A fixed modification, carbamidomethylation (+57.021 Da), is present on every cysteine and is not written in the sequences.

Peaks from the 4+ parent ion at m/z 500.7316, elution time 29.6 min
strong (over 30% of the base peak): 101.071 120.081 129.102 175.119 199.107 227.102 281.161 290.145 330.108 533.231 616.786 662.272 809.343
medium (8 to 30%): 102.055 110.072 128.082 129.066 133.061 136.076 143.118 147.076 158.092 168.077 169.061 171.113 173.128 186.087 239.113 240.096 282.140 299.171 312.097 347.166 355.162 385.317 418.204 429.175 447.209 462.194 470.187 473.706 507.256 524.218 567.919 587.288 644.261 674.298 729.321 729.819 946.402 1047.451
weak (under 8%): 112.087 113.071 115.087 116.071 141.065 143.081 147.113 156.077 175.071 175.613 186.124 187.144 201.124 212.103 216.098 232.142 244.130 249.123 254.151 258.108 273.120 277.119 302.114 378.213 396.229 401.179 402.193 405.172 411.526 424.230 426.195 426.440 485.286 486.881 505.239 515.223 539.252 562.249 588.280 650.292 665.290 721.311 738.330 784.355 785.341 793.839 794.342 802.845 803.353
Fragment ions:
101.07	a1
102.06	immonium E
110.07	immonium H
112.09	immonium R-NH3
120.08	immonium F
129.07	int. AG
143.12	int. GL-CO
158.09	a2
168.08	b2-H2O
169.06	b2-NH3
171.11	int. GL
175.12	y1
186.09	b2
186.12	int. GK
199.11	int. PE-CO
227.10	int. PE
239.11	int. TH
240.10	int. EQ-H2O
249.12	int. FE-CO
258.11	int. EQ
273.12	y2-NH3
277.12	int. FE
281.16	b3-H2O
290.15	y2
299.17	b3
355.16	int. PEQ
378.21	b4-H2O
396.23	b4
405.17	y3
411.53	y11+++
424.23	int. GKTH
426.20	y15++++
462.19	y4
470.19	int. PEQN[Deamidated]
473.71	y8++
507.26	b5-H2O
515.22	y5-H2O
533.23	y5
567.92	y15+++
587.29	b11-H2O++
588.28	y10++
616.79	y11++
644.26	y6-H2O
662.27	y6
665.29	y12-H2O++
674.30	y12++
729.32	y13-H2O++
729.82	y13-NH3++
738.33	y13++
793.84	y14-H2O++
794.34	y14-NH3++
802.85	y14++
803.35	y14++ M+1
809.34	y7
946.40	y8
1047.45	y9
ID: QGLPEQN[Deamidated]GKTHFEAGDDR
P(correct): 99%
Mods: deamidation on N7
Chemical formula: C83H126N26O32
Calculated monoisotopic mass: 1998.9031 Da
Matched intensity: 73%
Observed mass: 1998.897 Da
Order not shown by the fragments: Q1-G2

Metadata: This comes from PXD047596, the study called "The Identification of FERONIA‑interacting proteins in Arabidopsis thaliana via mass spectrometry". organism=Arabidopsis thaliana. Proteolysis: trypsin. MS/MS on Q Exactive HF-X, fragmentation by HCD.